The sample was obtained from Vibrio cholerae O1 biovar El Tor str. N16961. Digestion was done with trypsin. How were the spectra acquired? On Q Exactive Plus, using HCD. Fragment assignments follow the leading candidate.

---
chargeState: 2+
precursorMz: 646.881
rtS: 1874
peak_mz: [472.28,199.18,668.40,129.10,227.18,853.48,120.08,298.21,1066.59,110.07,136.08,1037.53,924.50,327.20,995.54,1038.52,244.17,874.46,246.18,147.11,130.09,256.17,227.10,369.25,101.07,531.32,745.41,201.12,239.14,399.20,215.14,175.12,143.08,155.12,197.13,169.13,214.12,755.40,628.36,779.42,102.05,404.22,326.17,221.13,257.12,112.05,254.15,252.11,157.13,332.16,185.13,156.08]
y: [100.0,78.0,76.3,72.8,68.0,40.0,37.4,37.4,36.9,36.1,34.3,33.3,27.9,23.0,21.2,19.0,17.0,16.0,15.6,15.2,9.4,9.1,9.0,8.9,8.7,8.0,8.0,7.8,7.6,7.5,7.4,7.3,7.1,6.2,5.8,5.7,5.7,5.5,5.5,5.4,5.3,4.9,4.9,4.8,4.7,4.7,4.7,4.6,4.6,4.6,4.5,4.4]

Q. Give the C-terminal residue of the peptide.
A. K = lysine.

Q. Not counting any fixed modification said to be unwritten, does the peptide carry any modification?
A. Nope.

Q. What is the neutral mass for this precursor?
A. 1291.747 Da; that is (m/z − 1.00728) times 2.

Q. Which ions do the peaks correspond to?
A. y_1 (147.11), y_2 (246.18), y_4 (472.28), y_6 (668.40), y_8 (853.48), y_10 (995.54), y_11 (1066.59), b_2 (227.18), b_3 (298.21), b_4 (369.25), y_1-18 (129.10), y_1-17 (130.09), y_7-17 (779.42), a_2 (199.18), int(AA) (143.08), int(LA-28) (157.13), int(PV-28) (169.13), int(LA) (185.13), int(PV) (197.13), int(AAA) (214.12), int(PE) (227.10), int(LAA) (256.17), int(AGQ) (257.12), int(VPE) (326.17), int(LAAA) (327.20), Imm-Q (101.07), Imm-E (102.05)

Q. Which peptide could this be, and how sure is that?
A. LLAAAGQPVPEVK
Confidence: 0.99

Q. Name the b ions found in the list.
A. b2, b3 and b4.